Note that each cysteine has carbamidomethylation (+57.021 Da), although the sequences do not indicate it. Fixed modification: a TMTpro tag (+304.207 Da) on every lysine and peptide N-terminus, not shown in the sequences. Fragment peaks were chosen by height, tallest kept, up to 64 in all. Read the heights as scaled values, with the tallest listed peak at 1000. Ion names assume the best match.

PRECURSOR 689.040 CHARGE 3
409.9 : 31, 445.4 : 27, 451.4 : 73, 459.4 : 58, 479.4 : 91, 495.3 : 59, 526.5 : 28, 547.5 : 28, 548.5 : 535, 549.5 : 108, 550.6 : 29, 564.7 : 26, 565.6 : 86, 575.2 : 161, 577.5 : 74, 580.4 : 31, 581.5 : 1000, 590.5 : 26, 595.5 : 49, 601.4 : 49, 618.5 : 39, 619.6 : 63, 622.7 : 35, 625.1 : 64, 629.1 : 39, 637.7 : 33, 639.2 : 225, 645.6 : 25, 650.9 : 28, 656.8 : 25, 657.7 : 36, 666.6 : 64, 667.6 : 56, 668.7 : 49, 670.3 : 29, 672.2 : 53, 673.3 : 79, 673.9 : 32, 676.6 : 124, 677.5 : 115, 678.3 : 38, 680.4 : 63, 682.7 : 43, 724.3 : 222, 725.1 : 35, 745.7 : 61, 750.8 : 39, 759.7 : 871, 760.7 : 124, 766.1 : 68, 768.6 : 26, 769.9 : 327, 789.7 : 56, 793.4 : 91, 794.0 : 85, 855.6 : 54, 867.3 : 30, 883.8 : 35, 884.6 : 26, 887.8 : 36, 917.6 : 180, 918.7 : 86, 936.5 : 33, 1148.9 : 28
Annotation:
y1 451.4
y7²⁺ 526.5
y2 548.5
y2 isotope 549.5
b7²⁺ 565.6
y8²⁺ 575.2
y3 619.6
b8²⁺ 639.2
y4 676.6
b10²⁺ or y11-NH3²⁺ 724.3
b11²⁺ 759.7
y5 789.7
b5 917.6
b5 isotope 918.7
y8 1148.9
Peptide candidates:
- CHSEVPDFLGAPK: 0.99
Modifications: only the fixed ones | Calculated monoisotopic mass: 2064.0959 Da | Species: Homo sapiens | Residues whose order the peaks leave open: C1-V5

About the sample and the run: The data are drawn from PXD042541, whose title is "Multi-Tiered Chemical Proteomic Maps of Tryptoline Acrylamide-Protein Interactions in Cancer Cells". The sample was prepared from Homo sapiens. Experimental condition: strain: Ramos; material: cells. The protease here was trypsin. Fragmented by CID. Fragment tolerance: 0.5 m/z.